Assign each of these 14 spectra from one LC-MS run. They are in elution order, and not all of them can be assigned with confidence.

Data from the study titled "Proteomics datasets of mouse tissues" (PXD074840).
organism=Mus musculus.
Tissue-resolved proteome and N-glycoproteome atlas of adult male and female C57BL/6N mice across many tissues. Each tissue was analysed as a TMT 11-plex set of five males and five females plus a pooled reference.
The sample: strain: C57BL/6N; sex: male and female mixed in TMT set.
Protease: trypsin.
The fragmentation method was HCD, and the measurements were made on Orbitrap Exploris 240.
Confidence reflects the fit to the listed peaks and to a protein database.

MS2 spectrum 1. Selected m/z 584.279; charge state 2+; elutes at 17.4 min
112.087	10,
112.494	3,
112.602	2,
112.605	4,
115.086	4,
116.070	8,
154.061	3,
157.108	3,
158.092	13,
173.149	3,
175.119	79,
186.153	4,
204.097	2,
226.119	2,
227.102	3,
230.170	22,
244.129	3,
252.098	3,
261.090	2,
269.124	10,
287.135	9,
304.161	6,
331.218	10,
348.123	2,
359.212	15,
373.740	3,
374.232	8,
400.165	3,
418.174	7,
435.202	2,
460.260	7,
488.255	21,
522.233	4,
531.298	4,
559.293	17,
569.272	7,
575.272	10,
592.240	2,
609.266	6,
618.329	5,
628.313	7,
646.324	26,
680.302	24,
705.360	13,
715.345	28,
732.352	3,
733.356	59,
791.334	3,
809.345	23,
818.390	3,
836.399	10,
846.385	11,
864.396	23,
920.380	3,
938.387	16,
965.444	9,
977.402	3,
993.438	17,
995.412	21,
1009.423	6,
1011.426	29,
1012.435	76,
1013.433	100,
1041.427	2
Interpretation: [TMT6plex]-EEASSMER
Probability correct: 0.99
Competing matches: nothing close
Explained peaks:
- 175.119: y1
- 304.161: y2
- 435.202: y3
- 522.233: y4
- 609.266: y5
- 680.302: y6
- 809.345: y7
- 359.212: b1
- 488.255: b2
- 559.293: b3
- 646.324: b4
- 733.356: b5
- 864.396: b6
- 993.438: b7
- 157.108: y1-H2O
- 158.092: y1-NH3
- 287.135: y2-NH3
- 418.174: y3-NH3
- 592.240: y5-NH3
- 791.334: y7-H2O
- 628.313: b4-H2O
- 715.345: b5-H2O
- 846.385: b6-H2O
- 331.218: a1
- 460.260: a2
- 531.298: a3
- 618.329: a4
- 705.360: a5
- 836.399: a6
- 965.444: a7
- 575.272: p-H2O++
- 261.090: internal-ME
- 348.123: internal-SME
- 112.087: imm R-NH3
- 230.170: intact tag

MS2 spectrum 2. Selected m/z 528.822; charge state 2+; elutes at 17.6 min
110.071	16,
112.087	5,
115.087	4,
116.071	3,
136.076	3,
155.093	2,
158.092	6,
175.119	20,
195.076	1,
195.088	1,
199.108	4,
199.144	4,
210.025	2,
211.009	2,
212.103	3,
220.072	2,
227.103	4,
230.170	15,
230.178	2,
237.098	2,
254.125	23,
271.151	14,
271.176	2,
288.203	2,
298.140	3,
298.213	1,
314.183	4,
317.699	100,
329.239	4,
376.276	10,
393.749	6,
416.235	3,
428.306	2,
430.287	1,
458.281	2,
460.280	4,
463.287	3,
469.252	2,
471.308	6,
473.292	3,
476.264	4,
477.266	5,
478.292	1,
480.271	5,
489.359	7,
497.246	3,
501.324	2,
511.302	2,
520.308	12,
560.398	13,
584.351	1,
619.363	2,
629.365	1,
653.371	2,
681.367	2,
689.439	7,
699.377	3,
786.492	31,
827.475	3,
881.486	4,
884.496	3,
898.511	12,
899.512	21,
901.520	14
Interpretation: NRPEALK[TMT6plex]
Probability correct: 0.95
Competing matches: nothing close
Explained peaks:
- 376.276: y1
- 489.359: y2
- 560.398: y3
- 689.439: y4
- 786.492: y5
- 393.749: y5++
- 271.151: b2
- 497.246: b4
- 681.367: b6
- 463.287: y6-NH3++
- 254.125: b2-NH3
- 469.252: a4
- 653.371: a6
- 520.308: p-NH3++
- 298.140: internal-PEA
- 112.087: imm R-NH3
- 230.170: intact tag

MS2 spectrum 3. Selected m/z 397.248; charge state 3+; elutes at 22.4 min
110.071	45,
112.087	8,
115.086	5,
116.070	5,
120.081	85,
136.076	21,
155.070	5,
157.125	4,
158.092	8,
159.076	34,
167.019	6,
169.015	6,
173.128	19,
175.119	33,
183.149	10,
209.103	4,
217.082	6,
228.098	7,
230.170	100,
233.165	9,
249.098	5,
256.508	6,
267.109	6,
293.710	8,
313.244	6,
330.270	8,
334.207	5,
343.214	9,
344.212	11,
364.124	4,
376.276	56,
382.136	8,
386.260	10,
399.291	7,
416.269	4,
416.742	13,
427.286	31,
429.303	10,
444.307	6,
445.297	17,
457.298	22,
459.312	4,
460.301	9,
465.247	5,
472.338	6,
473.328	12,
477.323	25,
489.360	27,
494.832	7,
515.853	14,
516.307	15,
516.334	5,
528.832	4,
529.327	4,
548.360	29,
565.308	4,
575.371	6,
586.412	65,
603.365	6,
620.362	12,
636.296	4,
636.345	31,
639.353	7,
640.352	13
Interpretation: K[TMT6plex]GEAAQK[TMT6plex]
Probability correct: 0.30
Competing matches: nothing close
Explained peaks:
- 376.276: y1
- 575.371: y3
- 416.742: y6++
- 330.270: a1
- 516.334: a3
- 230.170: intact tag

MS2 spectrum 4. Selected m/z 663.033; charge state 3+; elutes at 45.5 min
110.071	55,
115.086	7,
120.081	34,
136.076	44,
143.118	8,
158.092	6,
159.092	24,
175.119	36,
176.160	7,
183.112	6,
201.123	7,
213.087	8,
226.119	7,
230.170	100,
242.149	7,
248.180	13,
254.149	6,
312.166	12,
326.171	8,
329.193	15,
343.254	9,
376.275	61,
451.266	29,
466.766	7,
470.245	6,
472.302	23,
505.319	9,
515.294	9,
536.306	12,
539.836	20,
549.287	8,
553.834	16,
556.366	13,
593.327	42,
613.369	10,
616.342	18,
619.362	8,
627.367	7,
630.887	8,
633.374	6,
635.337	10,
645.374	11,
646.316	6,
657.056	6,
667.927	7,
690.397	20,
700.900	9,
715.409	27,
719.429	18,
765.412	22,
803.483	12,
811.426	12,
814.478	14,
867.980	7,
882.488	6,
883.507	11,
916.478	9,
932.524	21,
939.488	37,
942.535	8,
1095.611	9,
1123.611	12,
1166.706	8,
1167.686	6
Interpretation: DVRPITEQIAVTAGC[Carbamidomethyl]K[TMT6plex]
Probability correct: 0.90
Competing matches: nothing close
Explained peaks:
- 376.275: y1
- 536.306: y2
- 593.327: y3
- 765.412: y5
- 811.426: b7
- 939.488: b8
- 470.245: b8++
- 1123.611: b10
- 226.119: b4-NH3++
- 1095.611: a10
- 230.170: intact tag

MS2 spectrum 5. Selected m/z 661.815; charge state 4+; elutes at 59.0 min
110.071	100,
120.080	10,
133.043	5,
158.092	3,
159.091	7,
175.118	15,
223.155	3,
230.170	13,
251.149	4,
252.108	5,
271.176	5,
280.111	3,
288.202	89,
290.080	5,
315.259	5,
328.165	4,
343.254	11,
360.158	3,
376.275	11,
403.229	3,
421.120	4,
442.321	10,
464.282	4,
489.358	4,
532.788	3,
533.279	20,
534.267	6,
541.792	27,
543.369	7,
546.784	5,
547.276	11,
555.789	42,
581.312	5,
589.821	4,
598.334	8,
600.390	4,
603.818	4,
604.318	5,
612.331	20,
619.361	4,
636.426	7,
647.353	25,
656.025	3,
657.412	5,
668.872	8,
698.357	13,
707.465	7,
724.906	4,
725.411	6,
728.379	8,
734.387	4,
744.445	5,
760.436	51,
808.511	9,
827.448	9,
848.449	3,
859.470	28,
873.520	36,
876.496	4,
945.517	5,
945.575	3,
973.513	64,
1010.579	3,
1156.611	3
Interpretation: C[Carbamidomethyl]EMASTGEVAC[Carbamidomethyl]FGEGIHTAFLK[TMT6plex]
Probability correct: 0.90
Competing matches: nothing close
Explained peaks:
- 376.275: y1
- 489.358: y2
- 636.426: y3
- 707.465: y4
- 808.511: y5
- 945.575: y6
- 724.906: y11++
- 290.080: b2
- 421.120: b3
- 464.282: y6-H2O++
- 133.043: a1
- 110.071: imm H
- 120.080: imm F
- 230.170: intact tag
- 725.411: y11++ 13C

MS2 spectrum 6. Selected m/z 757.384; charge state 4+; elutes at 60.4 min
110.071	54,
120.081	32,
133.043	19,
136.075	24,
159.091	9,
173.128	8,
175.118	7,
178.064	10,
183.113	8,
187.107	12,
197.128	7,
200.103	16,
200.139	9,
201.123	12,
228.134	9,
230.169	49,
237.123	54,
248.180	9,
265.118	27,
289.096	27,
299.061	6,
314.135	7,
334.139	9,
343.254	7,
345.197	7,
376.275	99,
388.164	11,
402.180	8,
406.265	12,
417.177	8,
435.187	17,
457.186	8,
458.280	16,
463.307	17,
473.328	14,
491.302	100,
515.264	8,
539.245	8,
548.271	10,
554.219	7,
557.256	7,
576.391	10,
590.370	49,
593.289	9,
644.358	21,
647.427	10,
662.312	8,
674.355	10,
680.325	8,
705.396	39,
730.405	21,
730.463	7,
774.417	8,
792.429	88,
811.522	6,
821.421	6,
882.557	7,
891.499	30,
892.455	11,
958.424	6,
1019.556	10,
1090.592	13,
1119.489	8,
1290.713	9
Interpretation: TYSTINPTDGSVIC[Carbamidomethyl]QVSLAQVSDVDK[TMT6plex]
Probability correct: 0.90
Competing matches: nothing close
Explained peaks:
- 376.275: y1
- 491.302: y2
- 590.370: y3
- 705.396: y4
- 792.429: y5
- 891.499: y6
- 1019.556: y7
- 1090.592: y8
- 1290.713: y10
- 265.118: b2
- 680.325: b6
- 774.417: y5-H2O
- 334.139: b3-H2O
- 435.187: b4-H2O
- 548.271: b5-H2O
- 662.312: b6-H2O
- 1119.489: b11-H2O
- 237.123: a2
- 173.128: internal-SL-CO
- 183.113: internal-SL-H2O
- 187.107: internal-SV
- 200.103: internal-AQ
- 200.139: internal-IN-CO
- 201.123: internal-SL
- 228.134: internal-IN
- 289.096: internal-C[Carbamidomethyl]Q
- 314.135: internal-PTD
- 388.164: internal-C[Carbamidomethyl]QV
- 402.180: internal-IC[Carbamidomethyl]Q
- 557.256: internal-PTDGSV
- 133.043: imm C(cam)
- 136.075: imm Y
- 230.169: intact tag

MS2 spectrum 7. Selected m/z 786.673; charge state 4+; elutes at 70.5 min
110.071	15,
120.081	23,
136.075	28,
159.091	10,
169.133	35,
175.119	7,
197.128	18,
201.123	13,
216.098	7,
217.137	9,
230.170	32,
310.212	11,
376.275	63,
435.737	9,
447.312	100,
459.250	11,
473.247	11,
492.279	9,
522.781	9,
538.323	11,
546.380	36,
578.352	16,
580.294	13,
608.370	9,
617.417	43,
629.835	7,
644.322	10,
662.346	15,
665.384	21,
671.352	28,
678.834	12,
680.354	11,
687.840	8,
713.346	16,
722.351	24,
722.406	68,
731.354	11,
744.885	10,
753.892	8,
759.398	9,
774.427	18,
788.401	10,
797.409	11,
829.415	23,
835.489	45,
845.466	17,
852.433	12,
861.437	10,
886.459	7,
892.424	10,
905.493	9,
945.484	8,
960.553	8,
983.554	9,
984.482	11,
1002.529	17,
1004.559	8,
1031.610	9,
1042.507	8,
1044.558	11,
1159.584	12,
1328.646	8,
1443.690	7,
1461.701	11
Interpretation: [TMT6plex]-QIHN[Deamidated]FISTSTFSQYTVVDDIAVAK[TMT6plex]
Probability correct: 0.70
Competing matches: nothing close
Explained peaks:
- 376.275: y1
- 447.312: y2
- 546.380: y3
- 617.417: y4
- 960.553: y7
- 608.370: b3
- 435.737: b5++
- 983.554: b6
- 492.279: b6++
- 629.835: b9++
- 680.354: b10++
- 753.892: b11++
- 797.409: b12++
- 861.437: b13++
- 671.352: b10-H2O++
- 744.885: b11-H2O++
- 788.401: b12-H2O++
- 852.433: b13-H2O++
- 984.482: b15-H2O++
- 201.123: internal-IS
- 216.098: internal-SQ
- 110.071: imm H
- 120.081: imm F
- 136.075: imm Y
- 230.170: intact tag

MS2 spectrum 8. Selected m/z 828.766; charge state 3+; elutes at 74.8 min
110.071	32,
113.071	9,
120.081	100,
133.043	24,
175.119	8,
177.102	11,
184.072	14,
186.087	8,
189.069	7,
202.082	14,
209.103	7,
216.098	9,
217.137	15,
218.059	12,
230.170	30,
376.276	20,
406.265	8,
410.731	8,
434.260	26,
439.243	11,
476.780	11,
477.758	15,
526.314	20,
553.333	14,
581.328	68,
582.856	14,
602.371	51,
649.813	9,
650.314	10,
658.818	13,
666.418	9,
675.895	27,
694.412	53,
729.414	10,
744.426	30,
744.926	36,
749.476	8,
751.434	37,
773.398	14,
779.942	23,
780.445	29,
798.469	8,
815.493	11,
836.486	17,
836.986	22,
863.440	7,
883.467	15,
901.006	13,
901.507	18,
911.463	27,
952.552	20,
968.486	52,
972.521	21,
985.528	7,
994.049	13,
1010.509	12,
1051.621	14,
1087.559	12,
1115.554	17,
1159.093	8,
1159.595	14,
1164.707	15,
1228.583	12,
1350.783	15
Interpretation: [TMT6plex]-ALSTPESGVALSMFMQNTLTR picked at isotope +1
Probability correct: 0.65
Competing matches: nothing close
Explained peaks:
- 175.119: y1
- 863.440: y7
- 1010.509: y8
- 1228.583: y10
- 602.371: b4
- 972.521: b8
- 120.081: imm F
- 230.170: intact tag

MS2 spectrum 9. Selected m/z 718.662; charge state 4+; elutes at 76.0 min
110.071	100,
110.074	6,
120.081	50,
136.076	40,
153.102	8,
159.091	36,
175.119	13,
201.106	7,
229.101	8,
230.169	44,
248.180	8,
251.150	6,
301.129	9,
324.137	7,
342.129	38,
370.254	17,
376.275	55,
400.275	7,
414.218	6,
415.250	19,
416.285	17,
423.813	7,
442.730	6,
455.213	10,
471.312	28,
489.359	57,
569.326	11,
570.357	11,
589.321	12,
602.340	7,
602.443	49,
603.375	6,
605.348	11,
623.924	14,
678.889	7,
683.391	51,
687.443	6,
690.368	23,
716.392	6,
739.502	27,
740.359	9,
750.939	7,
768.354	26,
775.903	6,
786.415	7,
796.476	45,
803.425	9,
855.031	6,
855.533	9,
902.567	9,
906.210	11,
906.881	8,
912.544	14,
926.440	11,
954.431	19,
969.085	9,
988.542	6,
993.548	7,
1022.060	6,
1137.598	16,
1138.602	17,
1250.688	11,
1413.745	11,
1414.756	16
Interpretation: [TMT6plex]-ANPGFSMLDFLSDK[TMT6plex]PFIK[TMT6plex]R picked at isotope +1
Probability correct: 0.95
Competing matches: nothing close
Explained peaks:
- 175.119: y1
- 623.924: y6++
- 416.285: y6+++
- 855.031: y10++
- 570.357: y10+++
- 912.544: y11++
- 969.085: y12++
- 415.250: b2
- 569.326: b4
- 716.392: b5
- 803.425: b6
- 120.081: imm F
- 230.169: intact tag
- 855.533: y10++ 13C

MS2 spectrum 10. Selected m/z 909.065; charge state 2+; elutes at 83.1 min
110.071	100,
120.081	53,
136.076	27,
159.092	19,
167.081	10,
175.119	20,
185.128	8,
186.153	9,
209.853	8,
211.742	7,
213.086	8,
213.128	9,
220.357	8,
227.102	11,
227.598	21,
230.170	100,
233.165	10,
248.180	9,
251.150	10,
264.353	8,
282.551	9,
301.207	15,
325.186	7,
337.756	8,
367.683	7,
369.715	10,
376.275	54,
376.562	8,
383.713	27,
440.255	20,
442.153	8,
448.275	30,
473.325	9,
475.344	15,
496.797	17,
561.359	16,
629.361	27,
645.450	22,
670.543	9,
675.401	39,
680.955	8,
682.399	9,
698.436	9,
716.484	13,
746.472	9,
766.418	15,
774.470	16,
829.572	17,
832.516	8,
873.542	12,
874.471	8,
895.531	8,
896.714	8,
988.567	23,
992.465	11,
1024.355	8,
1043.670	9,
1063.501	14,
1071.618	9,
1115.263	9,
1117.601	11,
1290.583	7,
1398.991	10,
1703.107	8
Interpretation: [TMT6plex]-AFLNVVDIAGLVK[TMT6plex]
Probability correct: 0.99
Competing matches: nothing close
Explained peaks:
- 376.275: y1
- 475.344: y2
- 645.450: y4
- 716.484: y5
- 829.572: y6
- 1043.670: y8
- 301.207: b1
- 448.275: b2
- 561.359: b3
- 675.401: b4
- 774.470: b5
- 873.542: b6
- 988.567: b7
- 746.472: a5
- 120.081: imm F
- 230.170: intact tag

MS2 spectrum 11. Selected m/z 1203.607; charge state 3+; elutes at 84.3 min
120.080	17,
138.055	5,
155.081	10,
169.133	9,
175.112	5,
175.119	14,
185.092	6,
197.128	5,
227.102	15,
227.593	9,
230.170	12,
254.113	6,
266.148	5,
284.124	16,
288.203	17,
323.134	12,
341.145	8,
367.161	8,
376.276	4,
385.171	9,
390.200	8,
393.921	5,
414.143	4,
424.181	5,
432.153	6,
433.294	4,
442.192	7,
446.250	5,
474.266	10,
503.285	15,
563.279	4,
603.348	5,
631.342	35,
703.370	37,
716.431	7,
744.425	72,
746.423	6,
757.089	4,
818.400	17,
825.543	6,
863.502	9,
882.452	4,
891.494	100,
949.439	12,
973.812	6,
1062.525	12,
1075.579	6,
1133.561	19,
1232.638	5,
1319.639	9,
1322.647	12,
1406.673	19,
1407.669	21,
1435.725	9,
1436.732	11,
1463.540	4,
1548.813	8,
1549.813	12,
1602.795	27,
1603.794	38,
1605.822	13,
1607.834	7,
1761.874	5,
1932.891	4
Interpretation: [TMT6plex]-C[Carbamidomethyl]IQIFPSSC[Carbamidomethyl]LLGP[Oxidation]EGTPVSWALMDQTGEIR picked at isotope +1
Probability correct: 0.85
Competing matches: nothing close
Explained peaks:
- 175.119: y1
- 288.203: y2
- 474.266: y4
- 703.370: y6
- 818.400: y7
- 949.439: y8
- 1062.525: y9
- 1133.561: y10
- 1319.639: y11
- 1406.673: y12
- 1602.795: y14
- 390.200: b1
- 503.285: b2
- 631.342: b3
- 744.425: b4
- 891.494: b5
- 1075.579: b7
- 1322.647: b9
- 1435.725: b10
- 1548.813: b11
- 1605.822: b12
- 603.348: a3
- 716.431: a4
- 863.502: a5
- 169.133: internal-PV-CO
- 185.092: internal-PS
- 197.128: internal-PV
- 385.171: internal-EGTP
- 432.153: internal-PSSC[Carbamidomethyl]
- 120.080: imm F
- 230.170: intact tag
- 1407.669: y12 13C
- 1436.732: b10 13C
- 1549.813: b11 13C
- 1603.794: y14 13C

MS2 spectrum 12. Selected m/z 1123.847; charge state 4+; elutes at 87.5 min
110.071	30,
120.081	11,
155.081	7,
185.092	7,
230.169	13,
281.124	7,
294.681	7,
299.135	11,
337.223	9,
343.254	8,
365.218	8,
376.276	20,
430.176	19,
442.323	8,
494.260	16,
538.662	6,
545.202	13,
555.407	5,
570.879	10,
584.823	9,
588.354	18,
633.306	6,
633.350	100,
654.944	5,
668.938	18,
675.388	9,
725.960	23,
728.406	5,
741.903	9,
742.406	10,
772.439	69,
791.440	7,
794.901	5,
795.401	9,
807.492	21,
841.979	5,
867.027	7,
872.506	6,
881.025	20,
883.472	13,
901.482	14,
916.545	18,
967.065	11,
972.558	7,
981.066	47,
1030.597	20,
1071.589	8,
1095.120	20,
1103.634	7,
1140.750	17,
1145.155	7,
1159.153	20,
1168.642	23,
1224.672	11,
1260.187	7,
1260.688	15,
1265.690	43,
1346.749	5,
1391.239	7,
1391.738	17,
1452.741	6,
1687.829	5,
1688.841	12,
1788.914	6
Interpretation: [TMT6plex]-LVLNK[TMT6plex]NPVNYFAEVEQMAFDPSNM[Oxidation]PPGIEPSPDK[TMT6plex] picked at isotope +1
Probability correct: 0.80
Competing matches: nothing close
Explained peaks:
- 376.276: y1
- 588.354: y3
- 294.681: y3++
- 675.388: y4
- 772.439: y5
- 901.482: y6
- 1071.589: y8
- 1168.642: y9
- 584.823: y9++
- 1265.690: y10
- 633.350: y10++
- 343.254: b1
- 442.323: b2
- 555.407: b3
- 1140.750: b6
- 570.879: b6++
- 668.938: b8++
- 725.960: b9++
- 807.492: b10++
- 881.025: b11++
- 916.545: b12++
- 981.066: b13++
- 1030.597: b14++
- 1095.120: b15++
- 1159.153: b16++
- 1224.672: b17++
- 1260.187: b18++
- 1391.239: b20++
- 883.472: y6-H2O
- 872.506: b11-NH3++
- 972.558: b13-NH3++
- 155.081: internal-PG
- 185.092: internal-PS
- 281.124: internal-PSN-H2O
- 299.135: internal-PSN
- 365.218: internal-PPGI
- 494.260: internal-PPGIE
- 120.081: imm F
- 230.169: intact tag
- 1260.688: b18++ 13C
- 1391.738: b20++ 13C

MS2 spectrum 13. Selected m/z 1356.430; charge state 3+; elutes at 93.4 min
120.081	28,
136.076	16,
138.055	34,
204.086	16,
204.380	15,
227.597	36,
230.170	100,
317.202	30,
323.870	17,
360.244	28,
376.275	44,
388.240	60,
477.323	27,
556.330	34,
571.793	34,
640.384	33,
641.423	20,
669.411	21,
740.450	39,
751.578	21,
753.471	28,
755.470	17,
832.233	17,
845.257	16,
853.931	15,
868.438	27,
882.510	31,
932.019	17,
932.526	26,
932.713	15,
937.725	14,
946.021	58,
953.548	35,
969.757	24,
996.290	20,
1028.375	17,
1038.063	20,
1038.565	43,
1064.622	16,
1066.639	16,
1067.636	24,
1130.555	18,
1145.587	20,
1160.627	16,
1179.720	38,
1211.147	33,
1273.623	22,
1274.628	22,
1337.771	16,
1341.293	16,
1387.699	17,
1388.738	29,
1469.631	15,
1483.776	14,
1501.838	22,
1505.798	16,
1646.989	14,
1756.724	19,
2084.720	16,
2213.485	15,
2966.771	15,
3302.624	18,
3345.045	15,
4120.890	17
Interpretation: [TMT6plex]-SAPALAC[Carbamidomethyl]GNAMIFK[TMT6plex]PSPFTPVSALLLAEIYTK[TMT6plex] picked at isotope +1
Probability correct: 0.99
Competing matches: nothing close
Explained peaks:
- 376.275: y1
- 477.323: y2
- 640.384: y3
- 753.471: y4
- 882.510: y5
- 953.548: y6
- 1066.639: y7
- 1179.720: y8
- 1646.989: y13
- 317.202: b1
- 388.240: b2
- 556.330: b4
- 669.411: b5
- 740.450: b6
- 1273.623: b11
- 946.021: b14++
- 1038.063: b16++
- 360.244: a2
- 120.081: imm F
- 136.076: imm Y
- 230.170: intact tag
- 1038.565: b16++ 13C
- 1067.636: y7 13C
- 1274.628: b11 13C

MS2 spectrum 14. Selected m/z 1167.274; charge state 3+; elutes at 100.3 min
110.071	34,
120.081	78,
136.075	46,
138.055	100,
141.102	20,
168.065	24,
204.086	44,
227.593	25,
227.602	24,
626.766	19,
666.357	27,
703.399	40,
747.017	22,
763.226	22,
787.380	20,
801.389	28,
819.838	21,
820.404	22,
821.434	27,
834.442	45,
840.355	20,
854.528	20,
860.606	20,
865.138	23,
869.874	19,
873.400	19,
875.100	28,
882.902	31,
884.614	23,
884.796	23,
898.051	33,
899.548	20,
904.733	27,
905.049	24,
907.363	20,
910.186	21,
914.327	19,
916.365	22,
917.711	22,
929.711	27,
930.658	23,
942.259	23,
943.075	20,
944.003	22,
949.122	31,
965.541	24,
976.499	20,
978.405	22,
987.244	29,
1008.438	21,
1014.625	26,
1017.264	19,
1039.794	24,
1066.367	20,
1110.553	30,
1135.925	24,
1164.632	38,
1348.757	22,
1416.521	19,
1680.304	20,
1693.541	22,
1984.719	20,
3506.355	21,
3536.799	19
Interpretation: [TMT6plex]-MTQIMFETFNVPAM[Oxidation]YVAIQAVLSLYASGR picked at isotope +3
Probability correct: 0.80
Competing matches: nothing close
Explained peaks:
- 666.357: y6
- 965.541: y9
- 1164.632: y11
- 1348.757: y13
- 703.399: b4
- 834.442: b5
- 1110.553: b7
- 120.081: imm F
- 136.075: imm Y